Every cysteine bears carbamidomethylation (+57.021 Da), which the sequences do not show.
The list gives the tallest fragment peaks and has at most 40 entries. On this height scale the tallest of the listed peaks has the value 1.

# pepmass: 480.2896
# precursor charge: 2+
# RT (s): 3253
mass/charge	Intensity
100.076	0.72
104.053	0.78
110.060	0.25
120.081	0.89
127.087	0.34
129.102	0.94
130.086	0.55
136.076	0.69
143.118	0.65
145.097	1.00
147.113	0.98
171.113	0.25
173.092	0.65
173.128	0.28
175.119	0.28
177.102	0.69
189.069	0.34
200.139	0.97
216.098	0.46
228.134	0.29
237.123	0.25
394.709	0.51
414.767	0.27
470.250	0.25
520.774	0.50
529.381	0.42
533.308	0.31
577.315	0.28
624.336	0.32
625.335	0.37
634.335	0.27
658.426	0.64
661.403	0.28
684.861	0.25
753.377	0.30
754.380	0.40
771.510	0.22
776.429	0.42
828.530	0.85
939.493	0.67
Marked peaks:
147.11,y1
529.38,y4
658.43,y5
771.51,y6
828.53,y7
414.77,y7^2
189.07,b2
129.10,y1-18
130.09,y1-17
104.05,imm(M)
Sequence: MGLEILRK (0.99)
Mods: none | Calculated monoisotopic mass: 958.5634 Da | Intensity explained: 30% | Precursor neutral mass: 958.565 Da
Probably mixed in: ATNLTYDKWTVK [z=3] - b2 173.09, y4 533.31, y5 661.40, y6 776.43, y7 939.49

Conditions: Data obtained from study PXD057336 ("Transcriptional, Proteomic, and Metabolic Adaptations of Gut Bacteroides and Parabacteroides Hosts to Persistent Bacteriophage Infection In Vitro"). Proteins were cut into peptides with trypsin. Acquired on Orbitrap Exploris 480 with HCD.